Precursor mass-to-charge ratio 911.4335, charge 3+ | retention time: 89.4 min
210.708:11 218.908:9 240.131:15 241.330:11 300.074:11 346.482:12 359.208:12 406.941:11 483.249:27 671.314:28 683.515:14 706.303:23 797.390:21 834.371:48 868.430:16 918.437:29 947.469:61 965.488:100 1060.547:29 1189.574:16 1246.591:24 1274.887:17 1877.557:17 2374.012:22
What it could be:
1. IQYHEYIIEGFENMPAAFMGMLK: good
Mods: none
Precursor mass error: -2.3 ppm
Bonds covered: 9 of 22
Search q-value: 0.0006
Order taken from the database: I1-E5, F11-M14, A17-K23
Peak annotations:
240.131 → int(PAA)
483.249 → y9^2
671.314 → b5
797.390 → y7
834.371 → b6
868.430 → y8
947.469 → b7
965.488 → y9
1060.547 → b8
1189.574 → b9
1246.591 → b10

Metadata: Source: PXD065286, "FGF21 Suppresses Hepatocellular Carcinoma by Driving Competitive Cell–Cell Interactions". The sample was taken from Canis lupus familiaris. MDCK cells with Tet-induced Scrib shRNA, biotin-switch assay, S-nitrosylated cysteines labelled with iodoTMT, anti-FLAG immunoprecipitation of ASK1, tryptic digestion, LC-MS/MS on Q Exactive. Proteolysis: trypsin. These spectra were measured on Q Exactive.